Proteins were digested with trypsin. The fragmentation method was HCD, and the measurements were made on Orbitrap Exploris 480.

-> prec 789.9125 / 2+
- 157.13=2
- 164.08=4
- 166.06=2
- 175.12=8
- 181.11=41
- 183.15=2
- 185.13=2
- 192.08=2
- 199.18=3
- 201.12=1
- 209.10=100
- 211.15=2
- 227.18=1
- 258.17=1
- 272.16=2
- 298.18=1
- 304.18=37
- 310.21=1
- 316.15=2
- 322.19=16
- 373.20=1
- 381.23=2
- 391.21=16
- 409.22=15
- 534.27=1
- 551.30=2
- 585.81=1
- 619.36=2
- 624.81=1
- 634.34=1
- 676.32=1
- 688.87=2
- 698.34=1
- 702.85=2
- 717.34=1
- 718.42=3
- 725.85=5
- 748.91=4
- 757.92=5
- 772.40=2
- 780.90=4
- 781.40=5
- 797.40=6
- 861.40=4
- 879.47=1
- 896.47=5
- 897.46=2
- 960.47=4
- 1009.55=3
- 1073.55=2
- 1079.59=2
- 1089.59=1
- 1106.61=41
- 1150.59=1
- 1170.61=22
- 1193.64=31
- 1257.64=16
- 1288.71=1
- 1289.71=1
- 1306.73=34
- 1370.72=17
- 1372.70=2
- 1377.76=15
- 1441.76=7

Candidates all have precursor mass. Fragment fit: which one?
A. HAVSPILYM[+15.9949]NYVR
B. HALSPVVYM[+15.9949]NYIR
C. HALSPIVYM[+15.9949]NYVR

C, namely HALSPIVYM[+15.9949]NYVR. The counts of b and y ions that match are 9 for A, 11 for B and 16 for C.

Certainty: 0.99
Fragment matches: y1 175.12; y4 551.30; y5 698.34; y6 861.40; y7 960.47; y8 1073.55; y9 1170.61; y9++ 585.81; y10 1257.64; y11 1370.72; y12 1441.76; b2 209.10; b3 322.19; b4 409.22; b6 619.36; b7 718.42; y4-NH3 534.27; y6-CH4SO 797.40; y7-CH4SO 896.47; y8-CH4SO 1009.55; y9-CH4SO 1106.61; y10-CH4SO 1193.64; y11-CH4SO 1306.73; y12-CH4SO 1377.76; b3-H2O 304.18; b4-H2O 391.21; a2 181.11; a4 381.23; precursor-CH4SO++ 757.92; precursor-H2O++ 780.90; precursor-NH3++ 781.40; internal-AL-CO 157.13; internal-PI-CO 183.15; internal-AL 185.13; internal-LS 201.12; internal-PI 211.15; internal-ALS 272.16; internal-LSP 298.18; internal-PIV 310.21